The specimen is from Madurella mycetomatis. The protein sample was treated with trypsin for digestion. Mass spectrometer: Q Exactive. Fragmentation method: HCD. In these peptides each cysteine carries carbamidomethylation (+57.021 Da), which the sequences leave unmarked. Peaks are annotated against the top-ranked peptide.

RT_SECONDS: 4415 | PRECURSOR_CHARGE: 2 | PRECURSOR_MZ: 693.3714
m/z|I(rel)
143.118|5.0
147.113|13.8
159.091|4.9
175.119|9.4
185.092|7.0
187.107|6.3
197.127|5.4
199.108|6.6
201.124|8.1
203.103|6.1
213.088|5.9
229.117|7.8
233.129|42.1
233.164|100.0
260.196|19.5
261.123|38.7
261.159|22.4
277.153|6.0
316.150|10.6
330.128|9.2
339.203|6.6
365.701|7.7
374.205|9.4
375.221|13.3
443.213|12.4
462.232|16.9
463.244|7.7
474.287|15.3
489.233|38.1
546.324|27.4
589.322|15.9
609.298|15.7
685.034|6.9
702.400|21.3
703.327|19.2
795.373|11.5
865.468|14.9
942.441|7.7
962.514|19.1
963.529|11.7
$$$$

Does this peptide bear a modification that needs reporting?
No reportable modification.

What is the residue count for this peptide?
The peptide is 11 residues long.

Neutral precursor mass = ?
Subtract 1.00728 from the m/z and multiply the result by 2: 1384.728 Da.

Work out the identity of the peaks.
{"y1": 147.113, "y2": 260.196, "y3": 375.221, "y4": 474.287, "y5": 589.322, "y6": 702.400, "y7": 865.468, "y8": 962.514, "b2": 261.159, "a2": 233.164, "internal LD-CO": 201.124, "internal LD": 229.117, "internal YP-CO": 233.129, "internal YP": 261.123, "internal IY": 277.153, "internal DVD": 330.128, "internal IYP": 374.205, "internal LDVD": 443.213, "internal PYLD": 489.233, "internal PYLDVD": 703.327}

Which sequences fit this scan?
- FIYPYLDVDLK - 99%